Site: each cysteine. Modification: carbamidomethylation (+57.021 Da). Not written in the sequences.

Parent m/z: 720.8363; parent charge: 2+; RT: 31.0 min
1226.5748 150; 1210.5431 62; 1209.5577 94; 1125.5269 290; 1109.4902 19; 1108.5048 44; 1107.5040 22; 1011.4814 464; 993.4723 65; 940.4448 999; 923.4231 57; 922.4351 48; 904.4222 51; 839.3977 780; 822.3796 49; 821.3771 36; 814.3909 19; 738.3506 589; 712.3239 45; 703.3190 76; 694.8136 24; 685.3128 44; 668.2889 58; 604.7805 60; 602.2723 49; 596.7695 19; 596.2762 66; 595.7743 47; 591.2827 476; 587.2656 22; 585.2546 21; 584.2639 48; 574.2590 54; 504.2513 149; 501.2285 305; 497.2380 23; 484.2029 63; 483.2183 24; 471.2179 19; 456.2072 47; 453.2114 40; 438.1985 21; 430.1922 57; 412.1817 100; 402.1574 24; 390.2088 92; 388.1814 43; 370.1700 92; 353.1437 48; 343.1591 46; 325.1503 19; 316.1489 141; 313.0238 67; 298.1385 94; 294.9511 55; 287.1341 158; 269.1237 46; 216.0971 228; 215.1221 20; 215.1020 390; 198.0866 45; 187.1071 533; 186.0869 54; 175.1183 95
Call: DVTNATTFSNSQR (secure)
PTMs: none
Elemental formula: C58H93N19O24
Calculated monoisotopic mass: 1439.6641 Da
Error: -4.2 ppm
Explained intensity: 87%
Cleavages seen: 10 of 12
Protein match: Ras-related protein Rab-7L1 (RAB29, O14966)
Taxon: Homo sapiens
Order taken from the database: D1-V2, S11-Q12
Peak annotations: y1 (175.1183), internal NA (186.0869), a2 (187.1071), internal TN-H2O (198.0866), b2 (215.1020), internal TN (216.0971), internal TNA-H2O (269.1237), internal TNA (287.1341), b3-H2O (298.1385), b3 (316.1489), internal TNAT (388.1814), y3 (390.2088), b4-H2O (412.1817), b4 (430.1922), b5-H2O (483.2183), b5-NH3 (484.2029), y9-H2O 2+ (497.2380), b5 (501.2285), y4 (504.2513), y5-NH3 (574.2590), b6-H2O (584.2639), b6-NH3 (585.2546), y5 (591.2827), b6 (602.2723), y11-H2O 2+ (604.7805), b7-H2O (685.3128), b7 (703.3190), precursor-NH3 2+ (712.3239), y6 (738.3506), y7 (839.3977), y8-H2O (922.4351), y8-NH3 (923.4231), y8 (940.4448), y9-H2O (993.4723), y9 (1011.4814), y10-H2O (1107.5040), y10-NH3 (1108.5048), y10 (1125.5269), y11 (1226.5748)

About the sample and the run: Organism(s): Homo sapiens. The spectra were recorded with HCD fragmentation.